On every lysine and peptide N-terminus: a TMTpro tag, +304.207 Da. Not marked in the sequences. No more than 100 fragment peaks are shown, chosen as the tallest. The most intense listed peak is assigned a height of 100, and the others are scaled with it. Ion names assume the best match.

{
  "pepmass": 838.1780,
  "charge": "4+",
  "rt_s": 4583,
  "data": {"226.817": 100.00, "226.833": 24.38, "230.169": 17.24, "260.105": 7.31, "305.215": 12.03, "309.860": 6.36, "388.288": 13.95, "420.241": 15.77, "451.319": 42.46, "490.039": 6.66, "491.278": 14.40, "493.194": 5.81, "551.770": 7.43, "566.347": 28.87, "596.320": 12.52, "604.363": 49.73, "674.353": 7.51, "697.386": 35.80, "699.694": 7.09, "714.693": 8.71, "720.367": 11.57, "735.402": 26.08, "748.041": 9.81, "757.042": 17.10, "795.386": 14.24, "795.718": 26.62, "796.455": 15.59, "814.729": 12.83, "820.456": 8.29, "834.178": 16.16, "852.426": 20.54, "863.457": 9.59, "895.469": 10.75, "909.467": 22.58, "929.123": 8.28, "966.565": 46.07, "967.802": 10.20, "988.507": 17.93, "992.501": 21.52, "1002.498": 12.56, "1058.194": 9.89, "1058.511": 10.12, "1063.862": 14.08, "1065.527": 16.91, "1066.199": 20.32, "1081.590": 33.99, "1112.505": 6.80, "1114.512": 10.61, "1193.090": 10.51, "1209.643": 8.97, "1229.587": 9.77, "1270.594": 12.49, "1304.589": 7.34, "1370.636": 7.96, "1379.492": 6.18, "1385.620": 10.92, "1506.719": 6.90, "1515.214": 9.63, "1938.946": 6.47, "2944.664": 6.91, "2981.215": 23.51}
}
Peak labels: 451.319 y1 +K; 566.347 y2 +D; 697.386 y3 +M; 796.455 y4 +V; 966.565 y6 +GL; 1081.590 y7 +D; 1209.643 y8 +Q; 420.241 b1 +D; 491.278 b2 +A; 604.363 b3 +L; 735.402 b4 +M; 863.457 b5 +Q; 992.501 b6 +E; 1270.594 b8 +YD; 1385.620 b9 +D; 909.467 b10++ +K; 1002.498 b11++ +W; 757.042 b13+++ +HQ; 795.386 b14+++ +D; 596.320 y8-H2O++; 260.105 MQ internal; 305.215 cleaved tag; 795.718 b14+++ iso1
Peptide: DALMQEYDDKWHQDGLVMDK
Conf.: very strong, 99%
Mods: only the fixed ones; Error: -3.3 ppm; Explained intensity: 49%; Bond coverage: 17 of 19; Precursor neutral mass: 3348.683 Da; Residues the ladder does not order: Y7-D8, G15-L16

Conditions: Enzyme: trypsin. Measurements were performed with Orbitrap Fusion Lumos as the instrument.